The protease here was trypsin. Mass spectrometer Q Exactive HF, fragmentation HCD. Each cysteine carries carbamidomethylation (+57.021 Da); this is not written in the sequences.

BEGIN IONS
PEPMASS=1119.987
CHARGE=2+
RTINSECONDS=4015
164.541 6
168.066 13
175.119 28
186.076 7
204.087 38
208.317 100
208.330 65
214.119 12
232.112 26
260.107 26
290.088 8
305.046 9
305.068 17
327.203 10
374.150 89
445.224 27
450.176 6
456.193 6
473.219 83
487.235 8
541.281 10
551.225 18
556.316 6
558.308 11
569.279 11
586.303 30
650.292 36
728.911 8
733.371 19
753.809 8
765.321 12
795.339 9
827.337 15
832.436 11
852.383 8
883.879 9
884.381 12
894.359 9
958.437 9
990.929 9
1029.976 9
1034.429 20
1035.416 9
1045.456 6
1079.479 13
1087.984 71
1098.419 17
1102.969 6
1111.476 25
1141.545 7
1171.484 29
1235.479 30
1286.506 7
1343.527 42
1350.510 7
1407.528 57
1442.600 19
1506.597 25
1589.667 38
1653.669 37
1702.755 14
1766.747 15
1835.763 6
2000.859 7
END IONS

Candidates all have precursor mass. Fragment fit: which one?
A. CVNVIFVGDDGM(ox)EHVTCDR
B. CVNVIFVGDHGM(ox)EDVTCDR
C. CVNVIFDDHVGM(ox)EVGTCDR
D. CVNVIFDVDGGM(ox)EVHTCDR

B - CVNVIFVGDHGM(ox)EDVTCDR.

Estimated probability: 0.99
Matched peaks:
ion	m/z
b3	374.150
b4	473.219
parent-CH4SO++	1087.984
y12	1407.528
y12-CH4SO	1343.527
b14	1589.667
y14	1653.669
y5	650.292
y10	1235.479
b5	586.303
y10-CH4SO	1171.484
y1	175.119
a4	445.224
a2	232.112
b2	260.107
y13	1506.597
parent-NH3++	1111.476
y9-CH4SO	1034.429
b6	733.371
y13-CH4SO	1442.600
y4	551.225
y9	1098.419
y14++	827.337
y15	1766.747
y15-CH4SO	1702.755
y6	765.321
int(VN)	214.119
y15++ M+1	884.381
b7	832.436
a5	558.308
b5-NH3	569.279
int(NVI)	327.203
b14++	795.339
y15++	883.879
y7	894.359
y13++	753.809
y11	1350.510
b10	1141.545
y11-CH4SO	1286.506
b18-CH4SO	2000.859
y3	450.176
b4-NH3	456.193